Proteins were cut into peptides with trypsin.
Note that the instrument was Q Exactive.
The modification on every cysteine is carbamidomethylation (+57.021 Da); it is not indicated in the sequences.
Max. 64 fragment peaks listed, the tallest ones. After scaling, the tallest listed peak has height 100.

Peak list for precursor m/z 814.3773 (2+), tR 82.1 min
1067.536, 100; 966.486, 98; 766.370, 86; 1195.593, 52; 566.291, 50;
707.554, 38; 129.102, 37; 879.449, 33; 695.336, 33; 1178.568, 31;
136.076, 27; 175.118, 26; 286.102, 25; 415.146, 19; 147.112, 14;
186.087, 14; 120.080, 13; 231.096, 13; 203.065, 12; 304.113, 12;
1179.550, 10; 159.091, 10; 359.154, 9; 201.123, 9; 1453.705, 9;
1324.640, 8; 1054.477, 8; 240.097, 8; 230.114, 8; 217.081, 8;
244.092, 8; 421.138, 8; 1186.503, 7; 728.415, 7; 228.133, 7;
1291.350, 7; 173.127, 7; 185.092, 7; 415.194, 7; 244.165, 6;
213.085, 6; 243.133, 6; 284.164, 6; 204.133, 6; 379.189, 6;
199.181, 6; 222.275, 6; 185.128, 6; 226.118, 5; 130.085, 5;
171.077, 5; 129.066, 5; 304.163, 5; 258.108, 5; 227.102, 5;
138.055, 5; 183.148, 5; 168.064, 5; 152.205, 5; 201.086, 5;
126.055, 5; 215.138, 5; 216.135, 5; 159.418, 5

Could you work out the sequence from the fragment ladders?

The precursor is at m/z 814.3773, its charge is 2+, and its neutral mass is 1626.740 Da.

Here is the y series, read from the C-terminus and starting from water plus a proton (19.018):
y1 175.118: +156.100 = R
y2 304.163: +129.045 = E
y4 566.291: +262.128 = tentatively V + Y, order unknown
y5 695.336: +129.045 = E
y6 766.370: +71.034 = A
y7 879.449: +113.079 = L/I
y8 966.486: +87.037 = S
y9 1067.536: +101.050 = T
y10 1195.593: +128.057 = Q
y11 1324.640: +129.047 = E
From the last y ion to the intact peptide (MH+): 303.11 = an unresolved gap

b series, reading in from the N-terminus, initial value a proton (1.007):
b2 203.065: +202.058 = tentatively A + M, or D + S, order unknown
b3 304.113: +101.048 = T

What the steps support is <202.058>TEQTSLAE<262.128>ER; they leave the rest open. Leu and Ile weigh the same, so both are written L.

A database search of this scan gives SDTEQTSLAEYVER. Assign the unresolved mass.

- SD: calculated 202.059, observed 202.058
- YV: calculated 262.132, observed 262.128
Calculated mass 1626.737 Da; observed 1626.740 Da.

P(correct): 0.99
Assignments:
* 175.118 = y1 +R
* 304.163 = y2 +E
* 566.291 = y4 +YV
* 695.336 = y5 +E
* 766.370 = y6 +A
* 879.449 = y7 +L
* 966.486 = y8 +S
* 1067.536 = y9 +T
* 1195.593 = y10 +Q
* 1324.640 = y11 +E
* 203.065 = b2 +SD
* 304.113 = b3 +T
* 1178.568 = y10-NH3
* 286.102 = b3-H2O
* 415.146 = b4-H2O
* 173.127 = int(SL-CO)
* 185.128 = int(LA)
* 201.086 = int(AE)
* 201.123 = int(SL)
* 213.085 = int(TE-H2O)
* 217.081 = int(DT)
* 230.114 = int(QT)
* 231.096 = int(TE)
* 240.097 = int(EQ-H2O)
* 258.108 = int(EQ)
* 359.154 = int(TEQ)
* 136.076 = immonium Y